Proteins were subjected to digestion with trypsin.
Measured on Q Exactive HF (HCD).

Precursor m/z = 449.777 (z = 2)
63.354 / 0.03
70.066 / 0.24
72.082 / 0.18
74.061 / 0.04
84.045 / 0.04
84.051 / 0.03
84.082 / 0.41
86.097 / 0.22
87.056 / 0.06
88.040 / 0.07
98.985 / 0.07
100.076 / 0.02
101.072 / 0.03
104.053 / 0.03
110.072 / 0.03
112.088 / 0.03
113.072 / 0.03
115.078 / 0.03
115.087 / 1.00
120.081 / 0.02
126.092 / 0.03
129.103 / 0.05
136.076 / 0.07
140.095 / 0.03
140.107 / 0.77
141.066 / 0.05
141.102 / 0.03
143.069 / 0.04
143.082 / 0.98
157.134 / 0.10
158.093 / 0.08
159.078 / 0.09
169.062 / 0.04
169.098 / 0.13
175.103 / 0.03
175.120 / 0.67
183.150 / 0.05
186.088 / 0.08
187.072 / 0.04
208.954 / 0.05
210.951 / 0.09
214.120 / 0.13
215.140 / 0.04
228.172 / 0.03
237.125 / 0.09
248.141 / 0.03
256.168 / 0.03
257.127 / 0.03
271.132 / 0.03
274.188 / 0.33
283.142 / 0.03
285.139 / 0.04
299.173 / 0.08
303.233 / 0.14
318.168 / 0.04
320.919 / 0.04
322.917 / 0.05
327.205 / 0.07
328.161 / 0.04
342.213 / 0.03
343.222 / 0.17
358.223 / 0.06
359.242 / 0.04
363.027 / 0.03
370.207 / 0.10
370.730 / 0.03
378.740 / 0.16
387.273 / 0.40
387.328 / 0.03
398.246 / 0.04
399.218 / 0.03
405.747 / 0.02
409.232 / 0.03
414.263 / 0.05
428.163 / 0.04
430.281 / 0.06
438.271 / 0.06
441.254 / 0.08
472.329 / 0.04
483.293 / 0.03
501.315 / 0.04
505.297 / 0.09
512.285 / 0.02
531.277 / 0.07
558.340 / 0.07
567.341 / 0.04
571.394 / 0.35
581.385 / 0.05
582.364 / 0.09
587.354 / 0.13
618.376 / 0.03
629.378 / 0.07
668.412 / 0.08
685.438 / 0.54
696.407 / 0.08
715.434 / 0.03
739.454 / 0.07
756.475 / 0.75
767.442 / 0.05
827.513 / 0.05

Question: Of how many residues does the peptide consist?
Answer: The peptide is 8 residues long.

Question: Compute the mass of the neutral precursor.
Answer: The value is 897.539 Da, the product of (m/z − 1.00728) and 2.

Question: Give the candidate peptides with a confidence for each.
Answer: AAANK[Propionyl]LVR
Conf.: 90%

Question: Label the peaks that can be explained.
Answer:
175.120,y1 +R
274.188,y2 +V
387.273,y3 +L
571.394,y4 +K[Propionyl]
685.438,y5 +N
343.222,y5^2+
756.475,y6 +A
378.740,y6^2+
827.513,y7 +A
414.263,y7^2+
143.082,b2 +AA
214.120,b3 +A
328.161,b4 +N
512.285,b5 +K[Propionyl]
158.093,y1-17
668.412,y5-17
739.454,y6-17
405.747,y7-17^2+
115.087,a2
186.088,int(AN)
257.127,int(AAN)
299.173,int(NK[Propionyl])
483.293,int(ANK[Propionyl]L)
72.082,imm. V
86.097,imm. L/I
87.056,imm. N
112.088,imm. R-17

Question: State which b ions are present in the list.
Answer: b2, b3, b4 and b5.

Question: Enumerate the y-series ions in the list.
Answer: y1, y2, y3, y4, y5, y6 and y7.